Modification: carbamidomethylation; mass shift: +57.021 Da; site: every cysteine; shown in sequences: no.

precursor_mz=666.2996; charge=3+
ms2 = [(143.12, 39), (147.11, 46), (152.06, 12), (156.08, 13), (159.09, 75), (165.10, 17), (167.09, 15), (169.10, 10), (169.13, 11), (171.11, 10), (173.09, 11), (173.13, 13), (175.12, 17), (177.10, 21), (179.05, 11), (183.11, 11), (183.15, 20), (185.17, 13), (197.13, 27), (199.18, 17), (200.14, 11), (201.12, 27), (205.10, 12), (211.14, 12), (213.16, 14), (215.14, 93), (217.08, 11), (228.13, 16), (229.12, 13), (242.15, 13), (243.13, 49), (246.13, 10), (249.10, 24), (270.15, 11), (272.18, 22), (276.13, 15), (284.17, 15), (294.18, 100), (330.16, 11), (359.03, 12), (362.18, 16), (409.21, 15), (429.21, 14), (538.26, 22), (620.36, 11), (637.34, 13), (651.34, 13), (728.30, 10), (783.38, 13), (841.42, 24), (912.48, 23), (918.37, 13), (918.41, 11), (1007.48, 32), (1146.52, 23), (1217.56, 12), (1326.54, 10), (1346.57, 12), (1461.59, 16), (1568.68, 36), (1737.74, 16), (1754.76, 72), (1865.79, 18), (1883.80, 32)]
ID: IEWLESHQDADIEDFK with a sodium ion in place of a proton (+21.982 Da) (unlocalised) (very likely)
Source protein: Endoplasmic reticulum chaperone BiP (Hspa5, P20029)
Location: 603-618
Taxon: Mus musculus
Assignments:
294.18,y2
215.14,a2
159.09,imm(W)
1754.76,y14
243.13,b2
147.11,y1
1568.68,y13
1883.80,y15
201.12,DI-CO internal
538.26,y4
1865.79,y15-H2O
1737.74,y14-NH3
409.21,y3
429.21,b3
651.34,y5
229.12,DI internal
1346.57,b11
728.30,y12^2

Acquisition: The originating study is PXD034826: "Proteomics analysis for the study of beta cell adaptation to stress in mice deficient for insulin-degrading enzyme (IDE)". Material from Mus musculus was analysed. Experimental condition: strain: NOD; material: pancreatic islets. The digestion used trypsin. Spectra from timsTOF. Fragments with a clear isotope pattern were recalculated as singly charged ions.